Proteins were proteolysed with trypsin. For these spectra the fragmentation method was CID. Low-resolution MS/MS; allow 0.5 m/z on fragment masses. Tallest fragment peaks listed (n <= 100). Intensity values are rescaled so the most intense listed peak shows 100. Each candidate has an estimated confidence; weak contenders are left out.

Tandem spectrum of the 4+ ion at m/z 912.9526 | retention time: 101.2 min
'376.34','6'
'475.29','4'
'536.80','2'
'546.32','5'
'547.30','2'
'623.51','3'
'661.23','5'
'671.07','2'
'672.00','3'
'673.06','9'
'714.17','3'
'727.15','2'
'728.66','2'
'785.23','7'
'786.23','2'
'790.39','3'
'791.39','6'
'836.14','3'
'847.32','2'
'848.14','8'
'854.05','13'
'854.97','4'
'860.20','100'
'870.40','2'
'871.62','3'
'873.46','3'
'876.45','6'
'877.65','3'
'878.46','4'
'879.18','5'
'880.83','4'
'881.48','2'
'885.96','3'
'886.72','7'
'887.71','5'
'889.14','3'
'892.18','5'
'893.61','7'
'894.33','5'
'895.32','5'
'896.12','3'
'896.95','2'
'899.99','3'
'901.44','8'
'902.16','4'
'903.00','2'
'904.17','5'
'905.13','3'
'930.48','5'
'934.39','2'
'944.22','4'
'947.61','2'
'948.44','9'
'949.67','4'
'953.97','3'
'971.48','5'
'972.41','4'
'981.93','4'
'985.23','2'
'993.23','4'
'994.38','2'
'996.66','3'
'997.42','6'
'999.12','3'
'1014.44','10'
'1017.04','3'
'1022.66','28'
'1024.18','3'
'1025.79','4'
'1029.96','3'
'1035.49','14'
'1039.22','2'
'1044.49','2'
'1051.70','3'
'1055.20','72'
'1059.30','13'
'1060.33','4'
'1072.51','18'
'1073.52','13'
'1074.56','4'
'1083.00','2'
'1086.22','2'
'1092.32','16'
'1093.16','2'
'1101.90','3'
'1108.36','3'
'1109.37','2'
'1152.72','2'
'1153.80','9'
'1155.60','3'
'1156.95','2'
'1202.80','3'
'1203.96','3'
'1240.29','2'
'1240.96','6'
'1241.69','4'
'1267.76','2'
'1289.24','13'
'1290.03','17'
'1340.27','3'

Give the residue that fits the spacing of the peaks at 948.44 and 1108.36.
Subtraction gives 159.92, which matches the residue mass of cysteine (C) with carbamidomethylation (160.03).

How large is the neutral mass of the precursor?
(m/z − 1.00728) × 4 = 3647.781 Da.

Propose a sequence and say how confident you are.
(+229.16)-LIEEAWTPPAEGEHSLEGEVHC(+57.02)SAEDAVK(+229.16)
Certainty: 99%
Alternative assignments: none

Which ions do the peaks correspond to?
y22³⁺ (860.20) | b7 (1072.51) | y18²⁺ (1092.32) | b26³⁺ (1035.49) | b7+i (1073.52) | y22²⁺ (1289.24) | y22-H2O³⁺ or y22-NH3³⁺ (854.05) | y7 (948.44) | y10²⁺ (673.06) | b22³⁺ (901.44) | y1 (376.34) | y4 (661.23) | b6 (971.48) | y3 (546.32) | y2 (475.29) | b6+i (972.41) | y5 (790.39) | y8 (1108.36) | y8+i (1109.37) | y3+i (547.30)

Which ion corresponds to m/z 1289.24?
mz=1289.24; ion=y22²⁺; description=the last 22 residues (PPAEGEHSLEGEVHCSAEDAVK), charge 2+

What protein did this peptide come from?
N-alpha-acetyltransferase 25, NatB auxiliary subunit (Naa25, Q8BWZ3), residues 276 to 304.

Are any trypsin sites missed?
None were missed.